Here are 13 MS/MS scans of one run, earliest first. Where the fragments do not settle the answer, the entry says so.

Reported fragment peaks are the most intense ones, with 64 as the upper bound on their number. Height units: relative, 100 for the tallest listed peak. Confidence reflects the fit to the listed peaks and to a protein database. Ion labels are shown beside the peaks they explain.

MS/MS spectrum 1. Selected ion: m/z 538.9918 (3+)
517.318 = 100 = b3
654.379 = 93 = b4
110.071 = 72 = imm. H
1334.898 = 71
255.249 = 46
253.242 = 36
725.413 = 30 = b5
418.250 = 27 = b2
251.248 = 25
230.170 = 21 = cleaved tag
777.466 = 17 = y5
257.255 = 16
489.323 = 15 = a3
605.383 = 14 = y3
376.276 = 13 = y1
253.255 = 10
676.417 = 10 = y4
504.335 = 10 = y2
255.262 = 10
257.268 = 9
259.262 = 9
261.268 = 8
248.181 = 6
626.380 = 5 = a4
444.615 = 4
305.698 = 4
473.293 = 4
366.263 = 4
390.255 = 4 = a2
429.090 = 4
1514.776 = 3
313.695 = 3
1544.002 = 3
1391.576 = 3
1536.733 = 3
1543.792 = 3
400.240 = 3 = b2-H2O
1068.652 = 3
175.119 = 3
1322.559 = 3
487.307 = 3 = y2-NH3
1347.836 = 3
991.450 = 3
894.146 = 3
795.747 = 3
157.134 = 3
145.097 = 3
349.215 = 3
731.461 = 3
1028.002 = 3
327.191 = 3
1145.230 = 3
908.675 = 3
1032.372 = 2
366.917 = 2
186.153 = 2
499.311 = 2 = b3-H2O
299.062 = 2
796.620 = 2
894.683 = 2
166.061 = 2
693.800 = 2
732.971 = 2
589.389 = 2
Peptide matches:
1. [+229.1629]-STVHAITATQK[+229.1629]	very strong
Modified residues: a TMT 6/10/11-plex tag on the N-terminus and a TMT 6/10/11-plex tag on K11; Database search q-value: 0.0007; Neutral mass: 1613.954 Da; Termini: one end was not made by the enzyme; Residues the ladder does not order: S1-T2

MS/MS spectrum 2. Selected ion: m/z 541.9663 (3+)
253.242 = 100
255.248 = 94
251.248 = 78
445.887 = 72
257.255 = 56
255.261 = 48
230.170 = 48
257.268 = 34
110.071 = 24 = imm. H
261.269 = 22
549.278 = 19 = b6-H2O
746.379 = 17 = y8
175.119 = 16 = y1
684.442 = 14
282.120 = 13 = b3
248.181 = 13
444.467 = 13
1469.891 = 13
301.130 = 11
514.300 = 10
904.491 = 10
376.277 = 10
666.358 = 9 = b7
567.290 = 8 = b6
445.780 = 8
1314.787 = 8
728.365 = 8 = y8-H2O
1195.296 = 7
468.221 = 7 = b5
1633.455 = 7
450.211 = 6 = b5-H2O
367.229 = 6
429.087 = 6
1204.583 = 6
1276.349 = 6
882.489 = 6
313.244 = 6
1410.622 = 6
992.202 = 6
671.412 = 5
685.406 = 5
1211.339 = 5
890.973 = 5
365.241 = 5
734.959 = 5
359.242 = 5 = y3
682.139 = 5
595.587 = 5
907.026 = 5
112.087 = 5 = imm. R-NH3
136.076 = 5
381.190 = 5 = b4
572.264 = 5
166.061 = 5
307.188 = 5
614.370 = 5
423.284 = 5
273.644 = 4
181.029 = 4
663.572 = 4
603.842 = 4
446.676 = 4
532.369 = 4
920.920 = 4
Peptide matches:
1. SGHVSVVIVGGTGDLAR	strong
Modified residues: none; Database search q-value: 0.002; Neutral mass: 1622.877 Da; Residues the ladder does not order: S1-H3, I8-V9, G10-D14, L15-A16

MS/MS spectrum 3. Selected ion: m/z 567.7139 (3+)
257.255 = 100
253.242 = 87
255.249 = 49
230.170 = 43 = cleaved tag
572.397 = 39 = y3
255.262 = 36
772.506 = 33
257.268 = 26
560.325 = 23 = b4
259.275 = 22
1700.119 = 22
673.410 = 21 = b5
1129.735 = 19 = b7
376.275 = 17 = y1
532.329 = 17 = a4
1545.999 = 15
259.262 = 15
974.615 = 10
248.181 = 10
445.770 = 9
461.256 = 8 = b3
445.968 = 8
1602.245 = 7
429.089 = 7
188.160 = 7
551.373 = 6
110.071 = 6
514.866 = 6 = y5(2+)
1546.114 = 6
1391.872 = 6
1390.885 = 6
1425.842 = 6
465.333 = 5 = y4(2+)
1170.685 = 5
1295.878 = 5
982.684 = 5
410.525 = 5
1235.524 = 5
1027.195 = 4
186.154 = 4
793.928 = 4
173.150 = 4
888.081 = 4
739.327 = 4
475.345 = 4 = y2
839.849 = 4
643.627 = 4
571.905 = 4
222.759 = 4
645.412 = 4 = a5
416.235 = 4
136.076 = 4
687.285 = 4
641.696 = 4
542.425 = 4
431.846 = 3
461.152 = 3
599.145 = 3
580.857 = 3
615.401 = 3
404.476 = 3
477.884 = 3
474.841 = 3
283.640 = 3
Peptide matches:
1. [+229.1629]-GSSVIVK[+229.1629]PVK[+229.1629]	very strong
Modified residues: a TMT 6/10/11-plex tag on the N-terminus, a TMT 6/10/11-plex tag on K7 and a TMT 6/10/11-plex tag on K10; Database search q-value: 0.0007; Neutral mass: 1700.120 Da; Termini: one end was not made by the enzyme; Residues the ladder does not order: G1-S3

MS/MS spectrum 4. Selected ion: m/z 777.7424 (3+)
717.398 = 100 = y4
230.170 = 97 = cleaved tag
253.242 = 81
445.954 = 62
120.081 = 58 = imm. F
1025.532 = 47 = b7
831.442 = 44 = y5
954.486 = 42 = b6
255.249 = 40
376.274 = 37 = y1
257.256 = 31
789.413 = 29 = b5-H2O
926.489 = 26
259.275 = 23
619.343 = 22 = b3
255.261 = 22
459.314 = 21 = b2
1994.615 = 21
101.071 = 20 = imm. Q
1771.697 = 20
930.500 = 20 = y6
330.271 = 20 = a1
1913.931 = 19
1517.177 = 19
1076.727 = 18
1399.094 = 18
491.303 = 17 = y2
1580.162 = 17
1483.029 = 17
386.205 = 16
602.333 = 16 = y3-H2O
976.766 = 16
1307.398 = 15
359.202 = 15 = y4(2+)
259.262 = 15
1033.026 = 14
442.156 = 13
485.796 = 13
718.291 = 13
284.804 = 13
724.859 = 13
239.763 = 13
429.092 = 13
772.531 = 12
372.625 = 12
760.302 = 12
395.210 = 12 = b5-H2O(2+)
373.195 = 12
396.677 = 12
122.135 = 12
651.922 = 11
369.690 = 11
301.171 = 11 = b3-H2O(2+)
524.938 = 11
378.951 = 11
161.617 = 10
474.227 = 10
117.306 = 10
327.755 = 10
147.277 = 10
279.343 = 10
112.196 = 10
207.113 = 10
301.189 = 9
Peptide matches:
1. K[+229.1629]TC[+57.0215]TSFAFTQVNPEDK[+229.1629]	very strong
Modified residues: a TMT 6/10/11-plex tag on K1, carbamidomethylation on C3 and a TMT 6/10/11-plex tag on K16; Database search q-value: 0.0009; Neutral mass: 2330.205 Da; Residues the ladder does not order: K1-T2, T4-F6, F8-Q10, P13-E14

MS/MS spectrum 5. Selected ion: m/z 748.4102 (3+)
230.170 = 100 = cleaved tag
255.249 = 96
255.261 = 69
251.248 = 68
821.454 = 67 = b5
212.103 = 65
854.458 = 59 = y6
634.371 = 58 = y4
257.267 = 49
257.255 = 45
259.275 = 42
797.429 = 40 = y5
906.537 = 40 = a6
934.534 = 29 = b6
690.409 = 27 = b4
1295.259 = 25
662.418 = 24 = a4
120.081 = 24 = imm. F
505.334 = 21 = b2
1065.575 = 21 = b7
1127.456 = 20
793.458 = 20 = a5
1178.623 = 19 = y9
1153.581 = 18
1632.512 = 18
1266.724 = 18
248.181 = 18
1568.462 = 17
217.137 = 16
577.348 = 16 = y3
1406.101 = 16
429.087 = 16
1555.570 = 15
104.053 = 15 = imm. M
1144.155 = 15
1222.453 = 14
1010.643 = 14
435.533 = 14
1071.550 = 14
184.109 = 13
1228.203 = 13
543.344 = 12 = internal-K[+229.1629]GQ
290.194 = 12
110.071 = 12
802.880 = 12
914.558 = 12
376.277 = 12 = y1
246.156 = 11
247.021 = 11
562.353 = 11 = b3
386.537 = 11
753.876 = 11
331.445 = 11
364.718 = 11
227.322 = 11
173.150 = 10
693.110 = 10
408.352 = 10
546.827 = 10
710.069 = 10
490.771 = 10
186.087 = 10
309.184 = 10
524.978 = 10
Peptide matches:
1. FK[+229.1629]GQMLMPNIGYGSNK[+229.1629]	very strong
Modified residues: a TMT 6/10/11-plex tag on K2 and a TMT 6/10/11-plex tag on K16; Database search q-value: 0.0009; Neutral mass: 2242.209 Da; Residues the ladder does not order: F1-K2, P8-I10, S14-N15

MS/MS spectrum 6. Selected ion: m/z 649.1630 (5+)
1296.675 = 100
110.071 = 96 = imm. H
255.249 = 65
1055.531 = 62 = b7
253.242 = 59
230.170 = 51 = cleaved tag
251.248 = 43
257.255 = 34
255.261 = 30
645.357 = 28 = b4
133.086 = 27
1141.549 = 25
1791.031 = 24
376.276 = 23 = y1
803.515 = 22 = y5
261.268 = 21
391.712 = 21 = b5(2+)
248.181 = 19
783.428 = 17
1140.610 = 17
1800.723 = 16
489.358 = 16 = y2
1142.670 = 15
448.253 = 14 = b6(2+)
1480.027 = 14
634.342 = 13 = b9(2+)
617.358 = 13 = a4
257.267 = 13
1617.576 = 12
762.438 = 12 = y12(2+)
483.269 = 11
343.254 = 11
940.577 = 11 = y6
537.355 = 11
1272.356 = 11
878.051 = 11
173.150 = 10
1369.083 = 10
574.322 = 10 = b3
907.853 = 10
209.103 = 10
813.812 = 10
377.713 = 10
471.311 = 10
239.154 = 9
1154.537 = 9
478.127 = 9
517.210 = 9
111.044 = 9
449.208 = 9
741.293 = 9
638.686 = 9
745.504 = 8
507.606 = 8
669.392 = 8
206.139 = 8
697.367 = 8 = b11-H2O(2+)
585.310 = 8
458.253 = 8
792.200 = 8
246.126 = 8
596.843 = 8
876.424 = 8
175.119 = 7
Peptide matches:
1. [+229.1629]-VNMAHLC[+57.0215]IVGSHAVN[+0.9840]GVAQIHSNIIK[+229.1629]	moderate
2. [+229.1629]-VNMAHLC[+57.0215]IVGSHAVNGVAQIHSNIIK[+229.1629] selected as M+1	very weak
Neutral mass: 3240.779 Da

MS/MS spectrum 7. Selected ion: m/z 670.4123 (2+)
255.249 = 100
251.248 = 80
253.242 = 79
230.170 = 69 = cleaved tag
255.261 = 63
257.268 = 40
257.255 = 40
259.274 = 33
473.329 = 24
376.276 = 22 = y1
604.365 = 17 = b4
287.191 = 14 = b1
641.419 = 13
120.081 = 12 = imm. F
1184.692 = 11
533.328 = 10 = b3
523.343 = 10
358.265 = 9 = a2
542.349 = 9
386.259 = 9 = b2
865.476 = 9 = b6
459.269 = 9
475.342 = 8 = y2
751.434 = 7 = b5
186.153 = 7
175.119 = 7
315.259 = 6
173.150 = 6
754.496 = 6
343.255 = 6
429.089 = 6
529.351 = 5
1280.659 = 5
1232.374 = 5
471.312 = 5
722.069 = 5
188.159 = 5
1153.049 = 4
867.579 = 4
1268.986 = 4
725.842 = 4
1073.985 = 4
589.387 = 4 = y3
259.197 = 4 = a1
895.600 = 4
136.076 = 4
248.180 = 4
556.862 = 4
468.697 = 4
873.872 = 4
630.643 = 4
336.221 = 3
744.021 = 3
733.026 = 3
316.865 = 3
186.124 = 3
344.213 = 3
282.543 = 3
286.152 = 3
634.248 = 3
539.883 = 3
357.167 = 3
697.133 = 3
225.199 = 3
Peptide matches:
1. [+229.1629]-GVFAFNVK[+229.1629]	strong
Modified residues: a TMT 6/10/11-plex tag on the N-terminus and a TMT 6/10/11-plex tag on K8; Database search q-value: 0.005; Neutral mass: 1338.810 Da; Termini: one end was not made by the enzyme; Residues the ladder does not order: none

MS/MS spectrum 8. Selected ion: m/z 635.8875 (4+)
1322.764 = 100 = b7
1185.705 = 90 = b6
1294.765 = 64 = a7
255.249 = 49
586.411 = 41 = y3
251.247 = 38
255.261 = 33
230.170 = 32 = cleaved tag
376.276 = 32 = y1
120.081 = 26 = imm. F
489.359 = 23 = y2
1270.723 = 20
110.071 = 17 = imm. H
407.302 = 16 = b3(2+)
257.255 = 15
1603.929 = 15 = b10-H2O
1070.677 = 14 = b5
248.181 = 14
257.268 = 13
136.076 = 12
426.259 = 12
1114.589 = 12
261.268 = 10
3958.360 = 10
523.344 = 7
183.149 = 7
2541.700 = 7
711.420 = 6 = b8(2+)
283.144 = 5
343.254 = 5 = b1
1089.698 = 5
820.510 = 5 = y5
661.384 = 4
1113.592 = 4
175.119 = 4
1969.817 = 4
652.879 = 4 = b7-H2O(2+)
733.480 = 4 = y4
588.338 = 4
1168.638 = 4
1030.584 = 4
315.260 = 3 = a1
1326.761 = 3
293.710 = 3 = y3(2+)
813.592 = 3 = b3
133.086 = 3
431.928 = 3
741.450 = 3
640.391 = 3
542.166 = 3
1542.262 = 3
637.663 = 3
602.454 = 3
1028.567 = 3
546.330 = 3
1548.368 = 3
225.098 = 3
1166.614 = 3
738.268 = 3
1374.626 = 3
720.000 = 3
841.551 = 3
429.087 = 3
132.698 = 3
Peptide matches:
1. [+229.1629]-IIK[+229.1629]PC[+57.0215]N[+0.9840]HVLSVSFPIK[+229.1629]	very strong
Modified residues: a TMT 6/10/11-plex tag on the N-terminus, a TMT 6/10/11-plex tag on K3, carbamidomethylation on C5, deamidation on N6 and a TMT 6/10/11-plex tag on K16; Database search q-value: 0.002; Neutral mass: 2539.521 Da; Residues the ladder does not order: I2-K3, P4-C5, L9-V11

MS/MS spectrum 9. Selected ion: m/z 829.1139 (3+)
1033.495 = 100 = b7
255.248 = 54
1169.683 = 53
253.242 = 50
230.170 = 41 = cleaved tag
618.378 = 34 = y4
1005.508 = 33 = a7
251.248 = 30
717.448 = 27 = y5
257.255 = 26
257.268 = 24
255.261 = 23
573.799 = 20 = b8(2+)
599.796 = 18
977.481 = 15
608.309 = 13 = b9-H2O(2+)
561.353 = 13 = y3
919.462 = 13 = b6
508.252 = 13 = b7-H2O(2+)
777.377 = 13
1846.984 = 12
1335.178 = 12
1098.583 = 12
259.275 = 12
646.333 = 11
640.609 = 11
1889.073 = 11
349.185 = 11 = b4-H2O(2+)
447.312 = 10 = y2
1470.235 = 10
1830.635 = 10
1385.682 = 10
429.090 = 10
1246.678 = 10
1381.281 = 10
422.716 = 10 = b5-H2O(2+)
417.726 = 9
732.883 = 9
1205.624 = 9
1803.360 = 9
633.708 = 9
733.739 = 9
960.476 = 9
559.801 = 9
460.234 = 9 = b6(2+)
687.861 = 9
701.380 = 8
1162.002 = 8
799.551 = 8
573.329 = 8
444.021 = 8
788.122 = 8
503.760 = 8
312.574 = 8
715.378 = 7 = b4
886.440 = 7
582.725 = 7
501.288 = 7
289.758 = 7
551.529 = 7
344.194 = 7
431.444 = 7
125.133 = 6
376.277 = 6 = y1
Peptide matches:
1. [+229.1629]-H[+57.0215]FGSFGNLSTYASIVGNAK[+229.1629]	moderate
Neutral mass: 2484.320 Da

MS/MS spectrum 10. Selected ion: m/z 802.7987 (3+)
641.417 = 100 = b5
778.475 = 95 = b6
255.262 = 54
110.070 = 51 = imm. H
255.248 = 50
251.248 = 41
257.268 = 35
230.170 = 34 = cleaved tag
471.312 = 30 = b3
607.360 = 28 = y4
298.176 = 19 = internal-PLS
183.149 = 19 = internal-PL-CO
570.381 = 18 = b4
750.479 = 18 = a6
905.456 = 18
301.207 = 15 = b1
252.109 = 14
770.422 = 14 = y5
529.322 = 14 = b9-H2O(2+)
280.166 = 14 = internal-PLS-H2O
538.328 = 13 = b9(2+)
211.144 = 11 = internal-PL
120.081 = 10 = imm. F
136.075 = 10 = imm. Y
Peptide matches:
1. [+229.1629]-AIGVAHPLSISLFTYGSSK[+229.1629]	strong
Modified residues: a TMT 6/10/11-plex tag on the N-terminus and a TMT 6/10/11-plex tag on K19; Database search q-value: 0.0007; Neutral mass: 2405.374 Da; Termini: one end was not made by the enzyme; Residues the ladder does not order: I2-G3, P7-S9, I10-T14, G16-K19

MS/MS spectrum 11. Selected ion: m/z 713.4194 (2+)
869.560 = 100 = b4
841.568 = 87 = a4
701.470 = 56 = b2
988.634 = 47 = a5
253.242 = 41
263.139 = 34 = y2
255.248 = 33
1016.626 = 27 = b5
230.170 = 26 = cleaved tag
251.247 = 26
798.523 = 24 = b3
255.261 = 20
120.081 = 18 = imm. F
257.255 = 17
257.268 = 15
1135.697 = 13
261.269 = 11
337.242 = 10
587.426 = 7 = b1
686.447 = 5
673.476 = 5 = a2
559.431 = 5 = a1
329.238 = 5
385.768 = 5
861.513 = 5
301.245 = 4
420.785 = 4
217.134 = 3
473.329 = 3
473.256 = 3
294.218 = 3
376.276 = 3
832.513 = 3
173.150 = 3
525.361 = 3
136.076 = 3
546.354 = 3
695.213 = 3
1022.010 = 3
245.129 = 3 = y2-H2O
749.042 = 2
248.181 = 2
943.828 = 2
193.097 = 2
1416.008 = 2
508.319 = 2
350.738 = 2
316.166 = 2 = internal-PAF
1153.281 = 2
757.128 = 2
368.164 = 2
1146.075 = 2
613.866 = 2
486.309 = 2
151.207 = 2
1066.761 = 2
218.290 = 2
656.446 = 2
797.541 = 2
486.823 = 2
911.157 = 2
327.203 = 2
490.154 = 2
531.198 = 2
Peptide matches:
1. [+229.1629]-K[+229.1629]NPAFFPF	strong
Modified residues: a TMT 6/10/11-plex tag on the N-terminus and a TMT 6/10/11-plex tag on K1; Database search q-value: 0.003; Neutral mass: 1424.824 Da; Termini: one end was not made by the enzyme; Residues the ladder does not order: P7-F8

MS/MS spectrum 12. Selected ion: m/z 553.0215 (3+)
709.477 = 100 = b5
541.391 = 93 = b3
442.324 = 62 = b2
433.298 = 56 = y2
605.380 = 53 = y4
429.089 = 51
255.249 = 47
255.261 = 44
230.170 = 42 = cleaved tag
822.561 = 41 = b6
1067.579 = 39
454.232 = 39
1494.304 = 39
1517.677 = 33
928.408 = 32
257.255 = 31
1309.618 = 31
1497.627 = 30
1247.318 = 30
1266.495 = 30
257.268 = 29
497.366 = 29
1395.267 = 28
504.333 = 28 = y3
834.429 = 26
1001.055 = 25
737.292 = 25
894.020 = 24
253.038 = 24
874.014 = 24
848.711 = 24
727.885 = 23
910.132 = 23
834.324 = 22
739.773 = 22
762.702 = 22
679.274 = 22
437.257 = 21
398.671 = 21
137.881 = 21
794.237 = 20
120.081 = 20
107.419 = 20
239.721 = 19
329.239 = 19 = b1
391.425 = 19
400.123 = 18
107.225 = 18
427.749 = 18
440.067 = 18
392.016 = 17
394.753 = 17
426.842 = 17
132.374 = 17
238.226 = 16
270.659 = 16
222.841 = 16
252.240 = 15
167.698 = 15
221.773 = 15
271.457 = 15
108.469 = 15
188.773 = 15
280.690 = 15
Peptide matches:
1. [+229.1629]-VLVPALMVTAGK[+229.1629]	very strong
Modified residues: a TMT 6/10/11-plex tag on the N-terminus and a TMT 6/10/11-plex tag on K12; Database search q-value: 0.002; Neutral mass: 1656.043 Da; Termini: one end was not made by the enzyme; Residues the ladder does not order: P4-A5, M7-V8, G11-K12

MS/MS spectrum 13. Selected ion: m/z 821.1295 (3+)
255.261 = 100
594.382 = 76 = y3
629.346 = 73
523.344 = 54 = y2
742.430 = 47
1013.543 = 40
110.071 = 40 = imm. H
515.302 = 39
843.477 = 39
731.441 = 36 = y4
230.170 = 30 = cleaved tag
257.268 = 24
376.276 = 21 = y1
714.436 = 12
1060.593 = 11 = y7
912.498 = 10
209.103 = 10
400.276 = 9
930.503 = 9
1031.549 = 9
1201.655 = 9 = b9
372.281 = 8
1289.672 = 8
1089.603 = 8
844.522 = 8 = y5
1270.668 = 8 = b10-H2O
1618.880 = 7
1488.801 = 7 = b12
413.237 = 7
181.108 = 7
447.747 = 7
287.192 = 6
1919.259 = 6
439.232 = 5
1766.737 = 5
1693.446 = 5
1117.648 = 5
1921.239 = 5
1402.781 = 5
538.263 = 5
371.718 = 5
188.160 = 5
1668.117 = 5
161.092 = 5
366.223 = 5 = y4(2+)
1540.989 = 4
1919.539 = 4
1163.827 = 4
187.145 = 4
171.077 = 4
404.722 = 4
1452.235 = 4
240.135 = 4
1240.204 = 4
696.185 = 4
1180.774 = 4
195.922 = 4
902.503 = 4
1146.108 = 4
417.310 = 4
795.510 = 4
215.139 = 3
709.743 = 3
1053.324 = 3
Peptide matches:
1. [+229.1629]-IDNLTNTLSSLSELHAFK[+229.1629]	strong
Modified residues: a TMT 6/10/11-plex tag on the N-terminus and a TMT 6/10/11-plex tag on K18; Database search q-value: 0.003; Neutral mass: 2460.367 Da; Termini: one end was not made by the enzyme; Residues the ladder does not order: I1-S9, S10-L11

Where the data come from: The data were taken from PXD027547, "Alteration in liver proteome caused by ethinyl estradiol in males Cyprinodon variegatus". Species sampled: Cyprinodon variegatus. Sample conditions: run type: fraction series; material: liver; sex: male; TMT mix: 5 ethinyl estradiol 100 ng/L pools and 5 solvent control (DMSO) pools; time: 7 days exposure. Enzyme: trypsin. MS used: LTQ Orbitrap Elite.